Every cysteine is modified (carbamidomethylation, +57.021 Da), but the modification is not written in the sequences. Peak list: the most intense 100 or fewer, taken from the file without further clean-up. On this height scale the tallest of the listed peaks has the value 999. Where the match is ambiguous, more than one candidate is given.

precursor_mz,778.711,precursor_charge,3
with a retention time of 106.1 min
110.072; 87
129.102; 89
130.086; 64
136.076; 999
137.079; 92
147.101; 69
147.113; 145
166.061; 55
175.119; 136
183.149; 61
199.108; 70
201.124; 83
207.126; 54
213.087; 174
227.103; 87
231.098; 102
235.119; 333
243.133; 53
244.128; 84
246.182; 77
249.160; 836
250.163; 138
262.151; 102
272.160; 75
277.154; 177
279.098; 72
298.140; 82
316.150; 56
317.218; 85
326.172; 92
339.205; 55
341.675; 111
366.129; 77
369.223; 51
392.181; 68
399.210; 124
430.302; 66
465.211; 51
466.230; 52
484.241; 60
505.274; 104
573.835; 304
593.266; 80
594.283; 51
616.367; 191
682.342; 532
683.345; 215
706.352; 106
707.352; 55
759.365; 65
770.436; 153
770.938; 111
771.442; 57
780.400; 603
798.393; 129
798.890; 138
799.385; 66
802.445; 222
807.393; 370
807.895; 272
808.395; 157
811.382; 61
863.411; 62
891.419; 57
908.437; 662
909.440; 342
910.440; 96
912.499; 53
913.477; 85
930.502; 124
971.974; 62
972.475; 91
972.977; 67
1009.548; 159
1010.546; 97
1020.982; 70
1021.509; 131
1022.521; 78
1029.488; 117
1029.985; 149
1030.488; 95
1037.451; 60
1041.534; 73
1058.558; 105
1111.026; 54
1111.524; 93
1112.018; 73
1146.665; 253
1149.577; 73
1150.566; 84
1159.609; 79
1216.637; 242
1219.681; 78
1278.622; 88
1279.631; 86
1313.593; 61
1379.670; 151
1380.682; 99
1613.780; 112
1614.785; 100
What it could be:
1. IYDSLEPHTEQLPEPWHSR, secure, 99%
Modified residues: none; Share of listed intensity explained: 66%; Cleavages seen: 14 of 18; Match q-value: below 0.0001; Stretches of unproven order: S4-E6, P7-H8, P15-W16
Peak labels: 175.119 y1, 262.151 y2, 399.210 y3, 682.342 y5, 341.675 y5^2, 811.382 y6, 908.437 y7, 1149.577 y9, 1278.622 y10, 1379.670 y11, 1613.780 y13, 807.393 y13^2, 971.974 y16^2, 1029.488 y17^2, 1111.026 y18^2, 277.154 b2, 392.181 b3, 1313.593 b11, 891.419 y7-NH3, 798.393 y13-H2O^2, 1020.982 y17-NH3^2, 249.160 a2, 199.108 internal EP-CO, 201.124 internal SL, 207.126 internal PH-CO, 213.087 internal TE-H2O, 227.103 internal EP, 231.098 internal TE, 235.119 internal PH, 243.133 internal LE, 279.098 internal YD, 298.140 internal DSL-H2O, 316.150 internal DSL, 339.205 internal QLP, 366.129 internal YDS, 465.211 internal EPHT, 593.266 internal PHTEQ, 706.352 internal PHTEQL, 110.072 imm H, 136.076 imm Y, 137.079 imm Y 13C, 250.163 a2 13C, 683.345 y5 13C, 707.352 internal PHTEQL 13C, 798.890 y13-H2O^2 13C, 799.385 y13-H2O^2 13C2, 807.895 y13^2 13C, 808.395 y13^2 13C2, 909.440 y7 13C, 910.440 y7 13C2, 972.475 y16^2 13C, 972.977 y16^2 13C2, 1029.985 y17^2 13C, 1030.488 y17^2 13C2, 1111.524 y18^2 13C, 1112.018 y18^2 13C2, 1279.631 y10 13C, 1380.682 y11 13C, 1614.785 y13 13C

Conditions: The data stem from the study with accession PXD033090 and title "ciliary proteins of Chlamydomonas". Organism(s): Chlamydomonas reinhardtii. Sample details: strain: 21gr (CC-1690, mt+); genotype: wild type; material: cilia. Digestion was done with trypsin. The measurements used Q Exactive HF as the mass spectrometer and HCD for fragmentation.